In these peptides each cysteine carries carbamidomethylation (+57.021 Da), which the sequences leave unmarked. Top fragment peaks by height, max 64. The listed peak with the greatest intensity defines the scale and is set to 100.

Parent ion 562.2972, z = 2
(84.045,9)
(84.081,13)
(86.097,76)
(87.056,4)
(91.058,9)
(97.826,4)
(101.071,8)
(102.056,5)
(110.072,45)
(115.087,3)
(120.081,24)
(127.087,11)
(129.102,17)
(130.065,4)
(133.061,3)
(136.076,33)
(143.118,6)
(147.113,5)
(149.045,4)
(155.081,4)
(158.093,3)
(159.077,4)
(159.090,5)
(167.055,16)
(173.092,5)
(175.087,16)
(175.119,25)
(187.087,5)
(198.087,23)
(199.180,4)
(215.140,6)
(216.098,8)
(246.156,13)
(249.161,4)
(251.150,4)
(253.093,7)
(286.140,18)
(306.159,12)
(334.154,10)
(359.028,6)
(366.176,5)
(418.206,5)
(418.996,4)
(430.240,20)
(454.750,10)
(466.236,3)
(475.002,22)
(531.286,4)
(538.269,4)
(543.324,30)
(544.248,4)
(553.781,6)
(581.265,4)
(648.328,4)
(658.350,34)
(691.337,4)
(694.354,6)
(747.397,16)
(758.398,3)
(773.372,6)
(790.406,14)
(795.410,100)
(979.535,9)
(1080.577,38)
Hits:
* (carb)-TALHDLPGTR | 80%
Ions assigned:
m/z 86.097: immonium L/I
m/z 110.072: immonium H
m/z 127.087: internal PG-CO
m/z 155.081: internal PG
m/z 158.093: y1-NH3
m/z 159.077: internal GT
m/z 175.119: y1
m/z 198.087: b2-H2O
m/z 216.098: b2
m/z 251.150: internal LH
m/z 253.093: internal HD
m/z 366.176: internal LHD
m/z 430.240: y4
m/z 454.750: y8++
m/z 466.236: b4
m/z 543.324: y5
m/z 553.781: prec-NH3++
m/z 581.265: b5
m/z 658.350: y6
m/z 694.354: b6
m/z 795.410: y7
m/z 979.535: y9

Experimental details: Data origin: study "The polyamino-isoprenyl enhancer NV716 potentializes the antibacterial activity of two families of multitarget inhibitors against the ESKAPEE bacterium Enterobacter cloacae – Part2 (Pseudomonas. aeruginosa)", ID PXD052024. The sample was taken from Pseudomonas aeruginosa BWHPSA046. Sample conditions: strain: PAO1; material: total cell lysate; extract: streptavidin enrichment of desthiobiotin-clicked proteins. Proteolysis: trypsin. MS used: Q Exactive Plus. Fragment m/z values are singly charged equivalents where a charge could be assigned, and as recorded otherwise.